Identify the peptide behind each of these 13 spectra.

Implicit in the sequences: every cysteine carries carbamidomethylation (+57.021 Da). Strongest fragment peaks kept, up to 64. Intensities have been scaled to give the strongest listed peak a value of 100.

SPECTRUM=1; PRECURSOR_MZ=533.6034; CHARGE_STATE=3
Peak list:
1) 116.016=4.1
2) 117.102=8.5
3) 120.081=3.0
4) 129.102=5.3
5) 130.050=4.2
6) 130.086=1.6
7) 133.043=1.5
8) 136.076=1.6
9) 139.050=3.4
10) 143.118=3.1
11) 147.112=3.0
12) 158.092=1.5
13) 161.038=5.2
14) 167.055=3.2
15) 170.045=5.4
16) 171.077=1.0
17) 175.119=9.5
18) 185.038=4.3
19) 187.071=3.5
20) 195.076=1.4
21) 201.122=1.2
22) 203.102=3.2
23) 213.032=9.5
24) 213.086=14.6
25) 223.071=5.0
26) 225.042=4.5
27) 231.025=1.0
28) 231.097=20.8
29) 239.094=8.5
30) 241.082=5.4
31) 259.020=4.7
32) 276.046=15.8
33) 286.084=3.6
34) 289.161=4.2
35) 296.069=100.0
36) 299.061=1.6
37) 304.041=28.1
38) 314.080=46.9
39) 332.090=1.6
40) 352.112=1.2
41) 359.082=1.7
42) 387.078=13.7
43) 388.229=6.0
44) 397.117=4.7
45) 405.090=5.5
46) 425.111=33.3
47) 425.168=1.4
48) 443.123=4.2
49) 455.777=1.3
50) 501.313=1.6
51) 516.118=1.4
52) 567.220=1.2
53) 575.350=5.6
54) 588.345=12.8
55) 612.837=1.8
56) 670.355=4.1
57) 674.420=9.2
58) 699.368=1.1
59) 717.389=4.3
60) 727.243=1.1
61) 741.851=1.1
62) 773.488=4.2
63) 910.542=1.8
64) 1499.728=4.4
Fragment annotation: 133.043: imm C(cam); 158.092: y1-NH3; 175.119: y1; 455.777: y8^2; 575.350: y5; 612.837: y11^2; 670.355: y12^2; 674.420: y6; 741.851: y13-NH3^2; 773.488: y7; 910.542: y8; 1499.728: y13
Match: VCDGQEHVVTVSLR
Confidence in the match: probable, 90%
Other contenders: none
Monoisotopic mass: 1597.7882 Da | Precursor mass error: +0.1 ppm | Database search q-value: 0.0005

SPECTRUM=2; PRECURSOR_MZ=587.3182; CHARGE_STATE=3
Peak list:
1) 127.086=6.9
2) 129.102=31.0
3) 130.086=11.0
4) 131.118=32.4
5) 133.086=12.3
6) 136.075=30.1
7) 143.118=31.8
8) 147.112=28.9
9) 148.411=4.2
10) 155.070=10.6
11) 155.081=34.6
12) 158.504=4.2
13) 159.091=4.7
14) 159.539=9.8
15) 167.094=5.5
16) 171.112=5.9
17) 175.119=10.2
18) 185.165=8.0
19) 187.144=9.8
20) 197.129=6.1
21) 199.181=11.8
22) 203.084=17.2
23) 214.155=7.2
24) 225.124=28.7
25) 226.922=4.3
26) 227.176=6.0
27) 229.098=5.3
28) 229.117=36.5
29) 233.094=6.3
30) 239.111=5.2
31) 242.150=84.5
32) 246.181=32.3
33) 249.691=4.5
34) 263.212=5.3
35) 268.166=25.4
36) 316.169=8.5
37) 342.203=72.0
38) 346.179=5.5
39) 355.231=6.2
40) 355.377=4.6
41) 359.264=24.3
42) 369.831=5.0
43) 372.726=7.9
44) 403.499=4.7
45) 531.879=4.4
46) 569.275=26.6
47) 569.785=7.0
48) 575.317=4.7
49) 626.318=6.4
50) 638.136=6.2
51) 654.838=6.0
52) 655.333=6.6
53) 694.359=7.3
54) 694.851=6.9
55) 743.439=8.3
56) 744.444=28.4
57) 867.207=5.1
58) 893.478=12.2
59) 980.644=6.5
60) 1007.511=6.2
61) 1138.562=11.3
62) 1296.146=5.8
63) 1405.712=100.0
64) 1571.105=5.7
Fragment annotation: 129.102: y1-H2O; 130.086: y1-NH3; 147.112: y1; 214.155: a2; 225.124: b2-NH3; 242.150: b2; 268.166: int IPG; 355.231: b3; 569.785: y9^2; 626.318: y10^2; 654.838: y11^2; 694.359: y12-H2O^2; 694.851: y12-NH3^2; 893.478: y7; 1007.511: y8; 1138.562: y9; 1405.712: y12
Match: IQIPGIMNDEKFNLK
Confidence in the match: confident, 99%
Other contenders: none
Monoisotopic mass: 1758.9338 Da | Precursor mass error: -0.6 ppm | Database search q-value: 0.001

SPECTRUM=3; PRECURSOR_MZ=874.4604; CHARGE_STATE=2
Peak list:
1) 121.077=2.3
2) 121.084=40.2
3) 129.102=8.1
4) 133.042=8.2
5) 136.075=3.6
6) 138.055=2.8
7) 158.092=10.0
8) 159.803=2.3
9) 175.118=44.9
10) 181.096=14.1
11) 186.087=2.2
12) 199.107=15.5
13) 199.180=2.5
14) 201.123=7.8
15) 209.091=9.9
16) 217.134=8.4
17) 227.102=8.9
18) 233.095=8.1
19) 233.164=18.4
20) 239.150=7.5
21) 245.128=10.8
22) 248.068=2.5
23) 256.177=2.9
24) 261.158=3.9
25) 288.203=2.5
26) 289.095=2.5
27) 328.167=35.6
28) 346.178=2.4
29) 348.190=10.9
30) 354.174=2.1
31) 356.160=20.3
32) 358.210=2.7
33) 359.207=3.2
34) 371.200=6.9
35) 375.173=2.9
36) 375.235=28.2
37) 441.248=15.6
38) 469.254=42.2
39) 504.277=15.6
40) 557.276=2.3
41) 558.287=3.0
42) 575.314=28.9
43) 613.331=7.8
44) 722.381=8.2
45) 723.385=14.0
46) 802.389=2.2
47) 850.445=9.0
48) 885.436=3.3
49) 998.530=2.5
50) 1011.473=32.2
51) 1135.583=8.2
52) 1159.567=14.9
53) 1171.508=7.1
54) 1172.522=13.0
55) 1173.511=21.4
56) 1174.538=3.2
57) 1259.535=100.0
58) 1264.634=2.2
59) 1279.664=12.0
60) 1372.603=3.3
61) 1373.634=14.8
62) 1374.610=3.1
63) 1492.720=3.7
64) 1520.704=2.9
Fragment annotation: 158.092: y1-NH3; 175.118: y1; 239.150: b2-NH3; 256.177: b2; 354.174: b3-NH3; 371.200: b3; 469.254: y3; 613.331: b5; 885.436: y7; 998.530: y8; 1135.583: y9; 1264.634: y10; 1279.664: b11; 1492.720: y12
Match: VRDIEHLTSLDFFR
Confidence in the match: confident, 99%
Other contenders: none
Monoisotopic mass: 1746.9053 Da | Precursor mass error: +0.5 ppm | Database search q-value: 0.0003

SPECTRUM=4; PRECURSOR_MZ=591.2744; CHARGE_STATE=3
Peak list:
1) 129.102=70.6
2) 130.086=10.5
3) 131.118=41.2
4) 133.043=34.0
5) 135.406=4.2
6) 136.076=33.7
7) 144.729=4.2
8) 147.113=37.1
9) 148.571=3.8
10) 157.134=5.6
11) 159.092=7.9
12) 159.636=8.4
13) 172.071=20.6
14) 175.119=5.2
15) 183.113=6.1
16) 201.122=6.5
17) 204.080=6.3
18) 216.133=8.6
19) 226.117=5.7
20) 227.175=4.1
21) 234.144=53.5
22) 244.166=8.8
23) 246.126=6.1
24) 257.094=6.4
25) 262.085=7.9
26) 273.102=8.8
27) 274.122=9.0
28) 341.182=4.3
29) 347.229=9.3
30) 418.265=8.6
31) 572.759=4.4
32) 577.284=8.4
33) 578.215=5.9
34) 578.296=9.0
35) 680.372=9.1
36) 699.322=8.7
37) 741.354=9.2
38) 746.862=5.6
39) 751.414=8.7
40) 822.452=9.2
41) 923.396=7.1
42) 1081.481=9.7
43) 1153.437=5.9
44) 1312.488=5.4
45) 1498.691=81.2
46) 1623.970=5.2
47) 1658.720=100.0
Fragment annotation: 129.102: y1-H2O; 130.086: y1-NH3; 133.043: imm C(cam); 136.076: imm Y; 147.113: y1; 159.092: imm W; 201.122: y4-NH3^2; 216.133: y2-H2O; 234.144: y2; 246.126: a2; 262.085: int CT; 274.122: b2; 347.229: y3; 418.265: y4; 578.215: int CTCR; 578.296: y5; 699.322: y11^2; 741.354: y6; 1498.691: y12; 1658.720: y13
Match: ICTCRPGWYCALSK
Confidence in the match: confident, 99%
Other contenders: none
Monoisotopic mass: 1770.8004 Da | Precursor mass error: +0.5 ppm | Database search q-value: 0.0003

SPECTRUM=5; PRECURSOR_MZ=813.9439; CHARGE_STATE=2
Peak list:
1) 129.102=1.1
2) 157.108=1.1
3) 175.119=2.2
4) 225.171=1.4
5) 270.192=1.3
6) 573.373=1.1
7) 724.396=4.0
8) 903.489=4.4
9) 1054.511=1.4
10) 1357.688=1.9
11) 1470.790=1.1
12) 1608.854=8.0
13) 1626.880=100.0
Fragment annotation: 157.108: y1-H2O; 175.119: y1; 270.192: b2; 573.373: y5; 724.396: b6; 903.489: y9; 1054.511: b10; 1357.688: y13; 1470.790: y14; 1626.880: precursor
Match: RIPIEDGSGEVVLSR
Confidence in the match: probable, 90%
Other contenders: none
Monoisotopic mass: 1625.8737 Da | Precursor mass error: -0.3 ppm | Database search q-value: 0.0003

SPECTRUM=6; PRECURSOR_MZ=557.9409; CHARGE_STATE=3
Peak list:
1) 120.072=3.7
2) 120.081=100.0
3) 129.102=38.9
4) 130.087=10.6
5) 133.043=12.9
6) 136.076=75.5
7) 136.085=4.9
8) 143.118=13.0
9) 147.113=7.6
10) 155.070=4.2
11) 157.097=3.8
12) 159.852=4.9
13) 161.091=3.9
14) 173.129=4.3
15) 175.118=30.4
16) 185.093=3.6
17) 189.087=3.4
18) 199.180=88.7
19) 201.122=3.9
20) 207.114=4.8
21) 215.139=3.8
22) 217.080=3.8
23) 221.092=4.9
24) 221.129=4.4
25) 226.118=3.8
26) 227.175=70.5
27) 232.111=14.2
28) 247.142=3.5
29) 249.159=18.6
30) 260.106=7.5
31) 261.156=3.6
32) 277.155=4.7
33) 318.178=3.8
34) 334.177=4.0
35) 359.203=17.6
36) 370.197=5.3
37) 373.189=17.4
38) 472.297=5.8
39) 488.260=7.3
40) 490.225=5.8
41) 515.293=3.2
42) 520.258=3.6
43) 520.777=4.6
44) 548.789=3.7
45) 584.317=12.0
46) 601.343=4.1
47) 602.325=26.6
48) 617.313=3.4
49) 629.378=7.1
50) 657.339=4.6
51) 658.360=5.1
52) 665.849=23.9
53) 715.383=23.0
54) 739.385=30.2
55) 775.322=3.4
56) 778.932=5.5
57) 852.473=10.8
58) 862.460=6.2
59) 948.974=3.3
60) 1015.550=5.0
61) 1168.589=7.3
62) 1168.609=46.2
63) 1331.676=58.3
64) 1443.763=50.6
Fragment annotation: 120.081: imm F; 161.091: a2; 175.118: y1; 189.087: b2; 488.260: y4; 584.317: y5-NH3; 601.343: y5; 658.360: y6; 715.383: y7; 862.460: y8
Match: TSQGTSFTFGGLNQAR
Confidence in the match: probable, 90%
Other contenders: none
Monoisotopic mass: 1670.8012 Da | Precursor mass error: -0.2 ppm | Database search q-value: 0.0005

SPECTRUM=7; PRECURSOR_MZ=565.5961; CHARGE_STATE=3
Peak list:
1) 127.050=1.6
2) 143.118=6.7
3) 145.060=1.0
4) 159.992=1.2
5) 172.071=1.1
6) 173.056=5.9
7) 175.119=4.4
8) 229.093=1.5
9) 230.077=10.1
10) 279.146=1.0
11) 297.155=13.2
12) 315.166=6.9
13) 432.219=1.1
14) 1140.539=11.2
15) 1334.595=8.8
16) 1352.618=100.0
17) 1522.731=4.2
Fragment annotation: 145.060: a2; 173.056: b2; 175.119: y1; 230.077: b3; 432.219: y4; 1140.539: y11; 1334.595: y13-H2O; 1352.618: y13; 1522.731: y15
Match: GDGIPDRFSGSSSGAER
Confidence in the match: probable, 90%
Other contenders: none
Monoisotopic mass: 1693.7656 Da | Precursor mass error: +0.5 ppm | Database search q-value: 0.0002

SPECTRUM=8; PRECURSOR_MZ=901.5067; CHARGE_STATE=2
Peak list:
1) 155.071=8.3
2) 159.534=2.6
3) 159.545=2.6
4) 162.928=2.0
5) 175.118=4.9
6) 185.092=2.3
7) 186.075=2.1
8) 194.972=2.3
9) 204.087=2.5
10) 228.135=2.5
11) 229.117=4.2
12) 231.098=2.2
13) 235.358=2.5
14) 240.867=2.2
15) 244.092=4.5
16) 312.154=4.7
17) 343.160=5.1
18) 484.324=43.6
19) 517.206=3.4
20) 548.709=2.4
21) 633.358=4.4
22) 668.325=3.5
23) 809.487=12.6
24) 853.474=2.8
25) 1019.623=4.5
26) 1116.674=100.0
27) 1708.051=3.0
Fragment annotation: 175.118: y1; 228.135: int NL; 229.117: int VE; 231.098: b2; 244.092: int EN; 312.154: b3-H2O; 343.160: int VEN; 484.324: y4; 633.358: int PPLPLD; 668.325: b6-H2O; 809.487: y7; 1019.623: y9; 1116.674: y10
Match: ETVENLPPLPLDPVLR
Confidence in the match: probable, 90%
Other contenders: none
Monoisotopic mass: 1800.9985 Da | Precursor mass error: +0.2 ppm | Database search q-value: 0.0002

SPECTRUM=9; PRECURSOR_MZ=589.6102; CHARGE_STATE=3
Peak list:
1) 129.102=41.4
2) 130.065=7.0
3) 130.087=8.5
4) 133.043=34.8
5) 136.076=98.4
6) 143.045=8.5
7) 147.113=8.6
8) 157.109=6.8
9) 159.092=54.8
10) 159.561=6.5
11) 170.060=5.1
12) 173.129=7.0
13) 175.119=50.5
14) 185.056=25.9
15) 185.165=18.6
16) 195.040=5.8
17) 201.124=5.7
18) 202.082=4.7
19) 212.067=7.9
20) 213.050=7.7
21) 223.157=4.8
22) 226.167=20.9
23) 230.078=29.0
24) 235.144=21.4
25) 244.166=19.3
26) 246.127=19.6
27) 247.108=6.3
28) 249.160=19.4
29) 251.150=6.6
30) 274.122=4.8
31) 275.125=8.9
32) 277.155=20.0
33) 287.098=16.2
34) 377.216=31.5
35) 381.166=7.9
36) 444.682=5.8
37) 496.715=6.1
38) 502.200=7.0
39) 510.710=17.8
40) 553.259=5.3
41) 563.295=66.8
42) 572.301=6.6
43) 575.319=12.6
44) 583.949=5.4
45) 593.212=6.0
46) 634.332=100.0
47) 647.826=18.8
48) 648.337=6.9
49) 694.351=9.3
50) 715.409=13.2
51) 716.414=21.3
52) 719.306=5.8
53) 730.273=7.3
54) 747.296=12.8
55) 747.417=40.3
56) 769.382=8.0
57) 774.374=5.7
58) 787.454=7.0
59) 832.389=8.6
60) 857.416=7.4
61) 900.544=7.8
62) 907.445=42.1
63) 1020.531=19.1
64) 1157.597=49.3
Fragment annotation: 133.043: imm C(cam); 157.109: y1-H2O; 159.092: imm W; 175.119: y1; 202.082: a2; 212.067: b2-H2O; 213.050: b2-NH3; 223.157: int HI-CO; 230.078: b2; 246.127: int IC-CO; 251.150: int HI; 274.122: int IC; 275.125: int HH; 287.098: b3; 377.216: y3; 381.166: int GWH; 502.200: b8-NH3^2; 510.710: b8^2; 563.295: y4; 593.212: b5-NH3; 634.332: y5; 647.826: y10^2; 719.306: a6; 730.273: b6-NH3; 747.296: b6; 747.417: y6; 769.382: y12^2; 907.445: y7; 1020.531: y8; 1157.597: y9
Match: DNGWHHICIAWTTR
Confidence in the match: confident, 99%
Other contenders: none
Monoisotopic mass: 1765.8107 Da | Precursor mass error: -1.1 ppm | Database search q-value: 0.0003

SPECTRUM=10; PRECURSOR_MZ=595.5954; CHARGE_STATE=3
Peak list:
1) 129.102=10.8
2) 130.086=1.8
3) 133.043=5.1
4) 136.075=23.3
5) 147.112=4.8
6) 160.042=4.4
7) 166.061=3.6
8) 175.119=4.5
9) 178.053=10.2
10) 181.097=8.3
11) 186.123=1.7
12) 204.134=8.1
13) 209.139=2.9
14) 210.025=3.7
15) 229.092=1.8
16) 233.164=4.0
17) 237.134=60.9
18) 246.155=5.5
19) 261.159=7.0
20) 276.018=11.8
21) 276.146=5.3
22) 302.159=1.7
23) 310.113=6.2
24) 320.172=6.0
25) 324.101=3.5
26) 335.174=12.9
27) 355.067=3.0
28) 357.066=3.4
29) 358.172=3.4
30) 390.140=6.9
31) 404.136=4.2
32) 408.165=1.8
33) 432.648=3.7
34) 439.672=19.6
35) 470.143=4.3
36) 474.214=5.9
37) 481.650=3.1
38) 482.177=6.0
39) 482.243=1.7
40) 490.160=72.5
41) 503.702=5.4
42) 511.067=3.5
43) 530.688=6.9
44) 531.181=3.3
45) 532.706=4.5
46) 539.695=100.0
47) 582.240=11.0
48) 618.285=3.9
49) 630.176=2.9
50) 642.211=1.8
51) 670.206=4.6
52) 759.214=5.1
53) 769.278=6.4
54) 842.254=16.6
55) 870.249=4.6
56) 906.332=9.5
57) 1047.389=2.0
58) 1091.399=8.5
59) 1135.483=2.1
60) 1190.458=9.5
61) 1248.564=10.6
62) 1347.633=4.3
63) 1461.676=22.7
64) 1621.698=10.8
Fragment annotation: 133.043: imm C(cam); 136.075: imm Y; 175.119: y1; 246.155: y2; 324.101: b2; 358.172: y3-NH3; 1135.483: y9; 1248.564: y10; 1347.633: y11; 1461.676: y12; 1621.698: y13
Match: YCNVLCGEREEEAR
Confidence in the match: probable, 90%
Other contenders: none
Monoisotopic mass: 1783.7618 Da | Precursor mass error: +1.5 ppm | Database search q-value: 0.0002

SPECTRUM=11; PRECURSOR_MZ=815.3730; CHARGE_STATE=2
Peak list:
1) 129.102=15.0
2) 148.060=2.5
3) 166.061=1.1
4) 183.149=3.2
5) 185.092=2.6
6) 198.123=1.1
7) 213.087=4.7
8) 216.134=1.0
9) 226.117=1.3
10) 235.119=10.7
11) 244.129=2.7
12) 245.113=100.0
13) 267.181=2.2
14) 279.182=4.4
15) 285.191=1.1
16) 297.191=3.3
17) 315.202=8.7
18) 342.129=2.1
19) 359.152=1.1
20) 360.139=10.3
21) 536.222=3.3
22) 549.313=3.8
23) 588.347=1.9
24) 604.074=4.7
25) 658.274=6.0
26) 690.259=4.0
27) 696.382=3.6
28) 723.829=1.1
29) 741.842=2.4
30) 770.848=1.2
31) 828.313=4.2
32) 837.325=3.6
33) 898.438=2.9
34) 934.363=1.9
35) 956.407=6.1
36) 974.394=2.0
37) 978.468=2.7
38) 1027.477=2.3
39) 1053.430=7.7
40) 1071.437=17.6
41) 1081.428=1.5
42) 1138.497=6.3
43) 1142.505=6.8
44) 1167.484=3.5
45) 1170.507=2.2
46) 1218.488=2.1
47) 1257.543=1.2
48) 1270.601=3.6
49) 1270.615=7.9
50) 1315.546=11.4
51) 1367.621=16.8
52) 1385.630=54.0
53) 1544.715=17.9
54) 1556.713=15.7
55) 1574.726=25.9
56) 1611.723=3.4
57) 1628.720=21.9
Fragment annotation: 148.060: y1; 185.092: int DP-CO; 198.123: b2-H2O; 213.087: int DP; 216.134: b2; 235.119: int PH; 244.129: int DK; 245.113: y2; 297.191: b3-H2O; 315.202: b3; 342.129: y3-H2O; 359.152: int DKD; 360.139: y3; 549.313: b5; 658.274: y11^2; 696.382: b6; 741.842: b13^2; 898.438: b8; 934.363: y8; 1027.477: b9; 1081.428: y9; 1142.505: b10; 1218.488: y10; 1270.601: b11; 1315.546: y11; 1367.621: b12-H2O; 1385.630: b12
Match: KSVPHFSDEDKDPE
Confidence in the match: confident, 99%
Other contenders: none
Monoisotopic mass: 1628.7318 Da | Precursor mass error: -0.2 ppm | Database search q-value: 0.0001

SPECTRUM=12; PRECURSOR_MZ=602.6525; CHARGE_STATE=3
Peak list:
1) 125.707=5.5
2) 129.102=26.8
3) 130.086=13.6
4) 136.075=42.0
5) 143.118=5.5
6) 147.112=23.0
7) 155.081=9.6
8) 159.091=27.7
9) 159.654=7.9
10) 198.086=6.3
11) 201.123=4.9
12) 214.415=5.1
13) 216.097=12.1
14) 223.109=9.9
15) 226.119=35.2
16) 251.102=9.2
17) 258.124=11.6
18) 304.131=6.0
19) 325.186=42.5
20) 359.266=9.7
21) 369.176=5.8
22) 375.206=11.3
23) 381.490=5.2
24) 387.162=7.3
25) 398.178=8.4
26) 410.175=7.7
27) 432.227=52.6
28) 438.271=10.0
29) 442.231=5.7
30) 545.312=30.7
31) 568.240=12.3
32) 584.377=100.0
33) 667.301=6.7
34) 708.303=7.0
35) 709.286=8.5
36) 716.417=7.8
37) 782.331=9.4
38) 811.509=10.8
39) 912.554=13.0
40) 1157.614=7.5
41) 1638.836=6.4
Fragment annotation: 129.102: y1-H2O; 130.086: y1-NH3; 136.075: imm Y; 147.112: y1; 159.091: imm W; 198.086: int TN-H2O; 201.123: int VT; 216.097: int TN; 223.109: a2; 226.119: int PQ; 251.102: b2; 258.124: int AW; 304.131: b3-H2O; 325.186: int NLP; 359.266: y3; 438.271: int LPQV; 584.377: y5; 708.303: b6; 811.509: y7; 912.554: y8
Match: YSAWAESVTNLPQVIK
Confidence in the match: probable, 90%
Other contenders: none
Monoisotopic mass: 1804.9359 Da | Precursor mass error: -0.2 ppm | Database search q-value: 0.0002

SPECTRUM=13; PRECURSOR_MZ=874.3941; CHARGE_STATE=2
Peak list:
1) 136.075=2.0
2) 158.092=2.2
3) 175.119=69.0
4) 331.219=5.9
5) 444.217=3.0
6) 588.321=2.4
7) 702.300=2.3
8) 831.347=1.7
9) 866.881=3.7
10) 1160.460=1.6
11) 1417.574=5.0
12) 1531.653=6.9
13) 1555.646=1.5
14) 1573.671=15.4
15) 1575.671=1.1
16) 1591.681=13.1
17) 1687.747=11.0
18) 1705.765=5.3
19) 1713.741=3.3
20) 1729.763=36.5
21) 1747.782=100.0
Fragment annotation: 158.092: y1-NH3; 175.119: y1; 331.219: y2; 444.217: b4; 588.321: y4; 702.300: b6; 831.347: b7; 1160.460: b10; 1417.574: b12; 1555.646: b13-H2O; 1573.671: b13; 1747.782: precursor
Match: ESAREEEEAEQERR
Confidence in the match: probable, 90%
Other contenders: none
Monoisotopic mass: 1746.7769 Da | Precursor mass error: -1.9 ppm | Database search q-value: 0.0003

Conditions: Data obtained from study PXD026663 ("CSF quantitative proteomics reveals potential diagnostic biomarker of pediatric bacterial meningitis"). The sample was obtained from Homo sapiens. Label-free proteomics of cerebrospinal fluid from children with bacterial meningitis, viral meningitis and non-infected hospital controls. The aim is to find proteins that distinguish bacterial meningitis from the other groups as diagnostic biomarkers. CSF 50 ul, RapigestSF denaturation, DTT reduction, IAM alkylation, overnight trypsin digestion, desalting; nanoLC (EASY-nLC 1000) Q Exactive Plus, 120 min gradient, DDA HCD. The peptides come from proteins digested with trypsin. These are deconvoluted peaks, so an ion of higher charge, the precursor included, can appear at its 1+ m/z.